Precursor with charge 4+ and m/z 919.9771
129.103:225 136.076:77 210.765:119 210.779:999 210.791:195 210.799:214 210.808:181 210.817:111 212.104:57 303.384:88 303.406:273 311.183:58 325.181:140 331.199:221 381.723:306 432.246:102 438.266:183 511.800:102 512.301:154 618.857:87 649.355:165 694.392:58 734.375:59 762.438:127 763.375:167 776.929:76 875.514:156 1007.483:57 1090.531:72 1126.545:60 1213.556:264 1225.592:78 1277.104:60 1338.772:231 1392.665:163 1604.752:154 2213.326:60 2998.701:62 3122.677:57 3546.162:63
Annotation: 649.355 = b6 | 762.438 = b7 +I | 875.514 = b8 +I | 1392.665 = y22-H2O++ | 136.076 = immonium Y
Candidate sequences:
- ALIYTSIIFGWVYFVAWSVSFYPQIWSNYR [0.60]
Observed mass: 3675.879 Da

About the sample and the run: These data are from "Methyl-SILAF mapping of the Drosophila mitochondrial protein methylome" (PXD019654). Sample source (organism): Drosophila melanogaster. Proteolytic enzyme: trypsin. MS/MS fragmentation: HCD.